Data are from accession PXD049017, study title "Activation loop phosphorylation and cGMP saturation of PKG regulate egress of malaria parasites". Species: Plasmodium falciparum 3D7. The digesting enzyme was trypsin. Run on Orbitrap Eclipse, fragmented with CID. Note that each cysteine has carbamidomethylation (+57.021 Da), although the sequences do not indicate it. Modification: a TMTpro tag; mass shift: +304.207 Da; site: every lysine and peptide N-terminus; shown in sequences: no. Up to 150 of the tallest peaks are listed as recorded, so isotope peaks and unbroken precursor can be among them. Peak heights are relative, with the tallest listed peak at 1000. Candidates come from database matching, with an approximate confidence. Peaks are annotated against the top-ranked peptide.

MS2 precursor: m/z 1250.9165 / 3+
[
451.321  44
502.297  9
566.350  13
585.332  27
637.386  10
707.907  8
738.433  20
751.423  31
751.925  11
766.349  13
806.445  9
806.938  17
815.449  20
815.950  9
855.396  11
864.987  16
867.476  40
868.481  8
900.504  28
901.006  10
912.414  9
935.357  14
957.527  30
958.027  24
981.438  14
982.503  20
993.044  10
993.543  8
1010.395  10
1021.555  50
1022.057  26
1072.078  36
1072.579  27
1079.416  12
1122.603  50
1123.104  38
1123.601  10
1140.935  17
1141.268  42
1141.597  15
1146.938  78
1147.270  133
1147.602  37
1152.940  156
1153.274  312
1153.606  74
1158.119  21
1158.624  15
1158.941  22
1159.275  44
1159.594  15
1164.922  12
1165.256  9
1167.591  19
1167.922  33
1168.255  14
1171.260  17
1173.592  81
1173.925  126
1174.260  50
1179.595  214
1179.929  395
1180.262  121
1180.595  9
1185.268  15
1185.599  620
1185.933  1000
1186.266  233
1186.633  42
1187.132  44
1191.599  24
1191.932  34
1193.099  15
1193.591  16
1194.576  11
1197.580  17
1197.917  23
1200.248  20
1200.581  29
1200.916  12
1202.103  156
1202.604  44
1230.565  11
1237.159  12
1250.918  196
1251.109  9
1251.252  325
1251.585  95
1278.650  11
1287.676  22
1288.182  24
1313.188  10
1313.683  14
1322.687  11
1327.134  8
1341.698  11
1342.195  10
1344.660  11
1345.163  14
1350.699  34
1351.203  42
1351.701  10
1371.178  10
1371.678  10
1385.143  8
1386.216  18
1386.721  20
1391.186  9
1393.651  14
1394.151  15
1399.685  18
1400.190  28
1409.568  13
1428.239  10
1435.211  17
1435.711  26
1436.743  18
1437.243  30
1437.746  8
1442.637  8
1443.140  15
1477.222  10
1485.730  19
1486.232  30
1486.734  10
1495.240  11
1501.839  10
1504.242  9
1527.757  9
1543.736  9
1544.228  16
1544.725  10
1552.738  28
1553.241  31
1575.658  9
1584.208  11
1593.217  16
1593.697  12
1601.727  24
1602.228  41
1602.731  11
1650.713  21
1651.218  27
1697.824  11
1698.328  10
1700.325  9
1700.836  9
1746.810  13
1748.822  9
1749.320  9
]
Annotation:
451.321,y1
566.350,y2
637.386,y3
738.433,y4
867.476,y5
982.503,y6
707.907,y7(2+)
1501.839,y8
751.423,y8(2+)
815.449,y9(2+)
864.987,y10(2+)
900.504,y11(2+)
957.527,y12(2+)
993.044,y13(2+)
1021.555,y14(2+)
1072.078,y15(2+)
1122.603,y16(2+)
1158.119,y17(2+)
1186.633,y18(2+)
1237.159,y19(2+)
1287.676,y20(2+)
1371.178,y21(2+)
1399.685,y22(2+)
1435.211,y23(2+)
1485.730,y24(2+)
1010.395,b7
1442.637,b23(2+)
1650.713,b27(2+)
806.445,y9-H2O(2+)
806.938,y9-NH3(2+)
1350.699,y22-H3PO4(2+)
1391.186,y22-NH3(2+)
1386.216,y23-H3PO4(2+)
1436.743,y24-H3PO4(2+)
1477.222,y24-NH3(2+)
502.297,b3-H3PO4
855.396,b6-H3PO4
935.357,b6-H2O
912.414,b7-H3PO4
1079.416,b8-H3PO4
1409.568,b12-H3PO4
1393.651,b23-H3PO4(2+)
1601.727,b27-H3PO4(2+)
1250.918,prec(3+)
751.925,y8(2+)+i
815.950,y9(2+)+i
868.481,y5+i
901.006,y11(2+)+i
958.027,y12(2+)+i
993.543,y13(2+)+i
1022.057,y14(2+)+i
1072.579,y15(2+)+i
1123.104,y16(2+)+i
1123.601,y16(2+)+2i
1158.624,y17(2+)+i
1187.132,y18(2+)+i
1251.252,prec(3+)+i
1251.585,prec(3+)+2i
1288.182,y20(2+)+i
1351.203,y22-H3PO4(2+)+i
1351.701,y22-H3PO4(2+)+2i
1371.678,y21(2+)+i
1386.721,y23-H3PO4(2+)+i
1394.151,b23-H3PO4(2+)+i
1400.190,y22(2+)+i
1435.711,y23(2+)+i
1437.243,y24-H3PO4(2+)+i
1437.746,y24-H3PO4(2+)+2i
1443.140,b23(2+)+i
1486.232,y24(2+)+i
1486.734,y24(2+)+2i
1602.228,b27-H3PO4(2+)+i
1602.731,b27-H3PO4(2+)+2i
1651.218,b27(2+)+i
Potential peptides:
  GAS[Phospho]T[Phospho]TAGS[Phospho]TTGATTGANAVQSKDETADK: leaning
  GAS[Phospho]T[Phospho]TAGSTT[Phospho]GATTGANAVQSKDETADK: doubtful